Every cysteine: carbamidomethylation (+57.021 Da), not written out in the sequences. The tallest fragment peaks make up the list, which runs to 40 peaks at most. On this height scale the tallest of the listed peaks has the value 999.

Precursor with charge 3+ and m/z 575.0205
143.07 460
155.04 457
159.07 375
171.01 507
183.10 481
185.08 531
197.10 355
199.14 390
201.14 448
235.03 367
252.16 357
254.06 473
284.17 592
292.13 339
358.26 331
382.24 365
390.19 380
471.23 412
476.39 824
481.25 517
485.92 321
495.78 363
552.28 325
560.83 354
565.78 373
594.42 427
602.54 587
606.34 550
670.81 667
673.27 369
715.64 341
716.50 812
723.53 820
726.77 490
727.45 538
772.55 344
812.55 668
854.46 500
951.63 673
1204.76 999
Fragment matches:
mz,ion
155.04,y1 +K(+8)
382.24,y3 +LN
481.25,y4 +V
594.42,y5 +I
723.53,y6 +E
854.46,y7 +M
951.63,y8 +P
476.39,y8²⁺
1204.76,y11 +PGV
670.81,y12²⁺ +K(+8)
812.55,y15²⁺ +AIV
171.01,b2 +VA
284.17,b3 +I
673.27,b7
772.55,b8 +V
565.78,b11²⁺ +PME
143.07,a2
First choice: VAIVK(+8)PGVPMEIVLNK(+8)
Confidence: 99%
Mods: a heavy SILAC label on K5 and a heavy SILAC label on K16 | Elemental formula: C67[13C]12H139N15[15N]4O20S | Error: -3.0 ppm | Explained intensity: 49% | Bonds covered: 13 of 15 | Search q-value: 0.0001 | Source protein: Hypoxia up-regulated protein 1 (HYOU1, Q9Y4L1) | Taxon: Homo sapiens | Observed mass: 1722.040 Da | Residues whose order the peaks leave open: P6-G7, L14-N15

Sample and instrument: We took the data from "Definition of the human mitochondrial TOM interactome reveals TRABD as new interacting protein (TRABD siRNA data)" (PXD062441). The sample was prepared from Homo sapiens. Conditions of this sample: strain: HEK293 Flp-In T-REx; material: whole cell lysate; medium: SILAC DMEM high glucose with 10% dialyzed FBS; time: 72 h after siRNA transfection; silac mix: TRABD siRNA versus non-targeting siRNA. Digestion: trypsin. Spectra from Orbitrap Ascend, fragmentation method HCD. The fragment scans are low resolution (about ±0.5 m/z).